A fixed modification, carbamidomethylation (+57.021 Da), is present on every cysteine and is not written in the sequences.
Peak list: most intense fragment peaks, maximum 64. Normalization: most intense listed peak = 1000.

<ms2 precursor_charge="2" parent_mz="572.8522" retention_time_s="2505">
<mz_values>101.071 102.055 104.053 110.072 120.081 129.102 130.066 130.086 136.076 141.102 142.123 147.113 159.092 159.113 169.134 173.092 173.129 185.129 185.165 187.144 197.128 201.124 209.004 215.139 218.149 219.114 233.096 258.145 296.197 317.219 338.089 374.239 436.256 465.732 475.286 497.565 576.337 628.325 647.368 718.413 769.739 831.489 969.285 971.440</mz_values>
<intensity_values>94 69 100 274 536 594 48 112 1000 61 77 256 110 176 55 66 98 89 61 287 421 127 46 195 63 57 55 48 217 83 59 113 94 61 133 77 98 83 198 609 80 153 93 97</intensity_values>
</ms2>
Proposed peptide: LTVIAATTGGLK
Assignment confidence: confident, 99%
Modifications: none
Calculated mass: 1143.6863 Da
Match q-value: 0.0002
Residues whose order the peaks leave open: L1-T2, G10-L11
Fragment assignments: 718.413 (y8) | 129.102 (y1-H2O) | 197.128 (b2-H2O) | 187.144 (a2) | 147.113 (y1) | 296.197 (b3-H2O) | 647.368 (y7) | 215.139 (b2) | 831.489 (y9) | 475.286 (y5) | 374.239 (y4) | 130.086 (y1-NH3) | 576.337 (y6) | 317.219 (y3)

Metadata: Recorded for this sample: organism: Treponema pedis; material: cell pellet. Protease used: trypsin. Mass spectrometer: Q Exactive.